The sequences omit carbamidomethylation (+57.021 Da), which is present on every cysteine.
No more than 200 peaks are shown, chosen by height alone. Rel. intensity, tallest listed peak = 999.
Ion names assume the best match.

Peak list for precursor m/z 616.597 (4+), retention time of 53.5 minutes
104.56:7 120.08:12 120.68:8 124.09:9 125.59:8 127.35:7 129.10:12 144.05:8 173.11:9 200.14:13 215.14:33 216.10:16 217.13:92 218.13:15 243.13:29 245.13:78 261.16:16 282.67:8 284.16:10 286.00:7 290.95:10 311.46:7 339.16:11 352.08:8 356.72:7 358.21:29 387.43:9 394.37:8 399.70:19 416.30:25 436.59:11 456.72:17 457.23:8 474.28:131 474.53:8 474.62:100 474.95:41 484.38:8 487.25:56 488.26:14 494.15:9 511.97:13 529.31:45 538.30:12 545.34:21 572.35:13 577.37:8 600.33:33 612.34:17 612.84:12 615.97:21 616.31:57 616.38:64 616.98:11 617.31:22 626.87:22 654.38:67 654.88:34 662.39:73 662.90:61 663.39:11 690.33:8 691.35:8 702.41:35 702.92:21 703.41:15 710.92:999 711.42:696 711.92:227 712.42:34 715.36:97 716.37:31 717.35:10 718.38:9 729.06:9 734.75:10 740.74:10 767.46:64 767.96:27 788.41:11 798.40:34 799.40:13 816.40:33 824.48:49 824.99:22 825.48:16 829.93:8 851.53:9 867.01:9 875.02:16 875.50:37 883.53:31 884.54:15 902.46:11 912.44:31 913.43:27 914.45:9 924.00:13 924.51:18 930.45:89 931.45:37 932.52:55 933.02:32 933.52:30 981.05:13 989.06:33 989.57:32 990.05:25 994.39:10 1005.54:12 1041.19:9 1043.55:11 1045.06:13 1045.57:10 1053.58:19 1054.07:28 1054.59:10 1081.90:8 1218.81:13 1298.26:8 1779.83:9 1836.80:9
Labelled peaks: 416.30 [y3]; 545.34 [y4]; 883.53 [y8]; 626.87 [y11 2+]; 662.39 [y12 2+]; 710.92 [y13 2+]; 474.28 [y13 3+]; 767.46 [y14 2+]; 511.97 [y14 3+]; 824.48 [y15 2+]; 875.02 [y16 2+]; 932.52 [y17 2+]; 989.06 [y18 2+]; 1053.58 [y19 2+]; 245.13 [b2]; 358.21 [b3]; 487.25 [b4]; 600.33 [b5]; 715.36 [b6]; 816.40 [b7]; 930.45 [b8]; 200.14 [y3-NH3 2+]; 702.41 [y13-NH3 2+]; 924.00 [y17-NH3 2+]; 1045.06 [y19-NH3 2+]; 798.40 [b7-H2O]; 912.44 [b8-H2O]; 913.43 [b8-NH3]; 217.13 [a2]; 572.35 [a5]; 788.41 [a7]; 902.46 [a8]; 612.34 [parent-NH3 4+]; 215.14 [internal-LE-CO]; 216.10 [internal-TN]; 243.13 [internal-LE]; 261.16 [internal-FL]; 538.30 [internal-PANRV]; 120.08 [imm F]; 218.13 [a2 isotope]; 474.62 [y13 3+ isotope]; 474.95 [y13 3+ 2nd isotope]; 662.90 [y12 2+ isotope]; 702.92 [y13-NH3 2+ isotope]; 703.41 [y13-NH3 2+ 2nd isotope]; 711.42 [y13 2+ isotope]; 711.92 [y13 2+ 2nd isotope]; 712.42 [y13 2+ 3rd isotope]; 716.37 [b6 isotope]; 767.96 [y14 2+ isotope]; 799.40 [b7-H2O isotope]; 824.99 [y15 2+ isotope]; 825.48 [y15 2+ 2nd isotope]; 884.54 [y8 isotope]; 931.45 [b8 isotope]; 933.02 [y17 2+ isotope]; 933.52 [y17 2+ 2nd isotope]; 989.57 [y18 2+ isotope]; 1054.07 [y19 2+ isotope]
Assignment: PFLELDTNLPANRVPAGLEKRL
Confidence: almost certain, 99%
PTMs: none
Intensity explained: 81%
Backbone bonds with an ion: 13 of 21
Residues the ladder does not order: P1-F2, N12-V14, P15-L18, K20-L22

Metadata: Sample source (organism): Homo sapiens. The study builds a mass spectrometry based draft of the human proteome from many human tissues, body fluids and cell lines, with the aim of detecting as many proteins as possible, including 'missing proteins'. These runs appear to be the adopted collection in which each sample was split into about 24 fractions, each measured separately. For these spectra the fragmentation method was HCD.